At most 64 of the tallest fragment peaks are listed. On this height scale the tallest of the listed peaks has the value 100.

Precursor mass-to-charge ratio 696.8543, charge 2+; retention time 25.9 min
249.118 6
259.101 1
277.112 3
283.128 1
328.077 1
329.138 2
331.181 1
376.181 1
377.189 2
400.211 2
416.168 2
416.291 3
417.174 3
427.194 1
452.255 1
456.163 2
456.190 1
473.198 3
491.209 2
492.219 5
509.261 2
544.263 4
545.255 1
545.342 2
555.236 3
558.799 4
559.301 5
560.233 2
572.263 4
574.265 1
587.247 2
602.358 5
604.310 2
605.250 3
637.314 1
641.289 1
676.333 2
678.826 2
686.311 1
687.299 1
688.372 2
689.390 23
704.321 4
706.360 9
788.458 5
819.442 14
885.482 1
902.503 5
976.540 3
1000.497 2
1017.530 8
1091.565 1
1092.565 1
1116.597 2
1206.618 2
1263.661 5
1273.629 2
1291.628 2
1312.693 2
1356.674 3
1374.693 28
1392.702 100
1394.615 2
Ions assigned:
a2 249.118
b2-H2O 259.101
b2 277.112
b3 376.181
y3 416.291
b4-H2O 473.198
b4 491.209
y9++ 509.261
y4 545.342
y10++ 558.799
y10++ M+1 559.301
b5-H2O 587.247
y5 602.358
b5 605.250
b6-H2O 686.311
b6-NH3 687.299
y6 689.390
b6 704.321
y7 788.458
y8-NH3 885.482
y8 902.503
y9-NH3 1000.497
y9 1017.530
y10 1116.597
y11 1263.661
precursor 1392.702
Sequence: EFVDNVSGEIKR
Estimated confidence: 99%
PTMs: none
Intensity explained: 63%
Backbone bonds with an ion: 9 of 11
Observed mass: 1391.694 Da

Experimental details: Digest: trypsin.